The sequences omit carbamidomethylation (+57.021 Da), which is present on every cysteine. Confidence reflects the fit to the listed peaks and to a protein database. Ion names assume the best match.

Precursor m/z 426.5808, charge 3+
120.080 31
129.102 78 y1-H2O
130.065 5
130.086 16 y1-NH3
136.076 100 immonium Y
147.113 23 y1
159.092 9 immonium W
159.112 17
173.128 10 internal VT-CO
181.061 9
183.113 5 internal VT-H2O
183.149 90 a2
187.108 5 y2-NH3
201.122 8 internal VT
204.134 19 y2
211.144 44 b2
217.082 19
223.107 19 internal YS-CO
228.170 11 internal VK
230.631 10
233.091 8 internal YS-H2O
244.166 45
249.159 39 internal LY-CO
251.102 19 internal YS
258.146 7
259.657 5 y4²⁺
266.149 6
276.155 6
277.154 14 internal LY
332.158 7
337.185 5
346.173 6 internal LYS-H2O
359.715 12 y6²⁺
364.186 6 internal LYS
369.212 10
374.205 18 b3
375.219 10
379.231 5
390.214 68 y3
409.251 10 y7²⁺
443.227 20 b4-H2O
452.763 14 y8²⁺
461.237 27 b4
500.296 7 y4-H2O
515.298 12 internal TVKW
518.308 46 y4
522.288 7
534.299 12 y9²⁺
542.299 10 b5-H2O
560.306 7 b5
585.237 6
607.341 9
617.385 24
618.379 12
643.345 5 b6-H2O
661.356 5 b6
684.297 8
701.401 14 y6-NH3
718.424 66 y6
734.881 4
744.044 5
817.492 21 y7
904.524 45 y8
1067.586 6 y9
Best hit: PLYSVTVKWGK
Conf.: 99%
Modified residues: none
Molecular formula: C62H96N14O15
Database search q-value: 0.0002
Protein match: Ubiquitin carboxyl-terminal hydrolase 14 (USP14, P54578)
Protein's organism: Homo sapiens
Neutral mass: 1276.721 Da

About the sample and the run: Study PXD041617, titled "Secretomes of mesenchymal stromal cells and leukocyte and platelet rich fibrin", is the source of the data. The biological source of the sample is Homo sapiens. Sample details: material: L-PRF conditioned medium; extract: conditioned medium, 3 kDa ultrafiltration. Protein cleavage by trypsin. Peptides were fragmented with HCD and the spectra were recorded on LTQ Orbitrap Elite.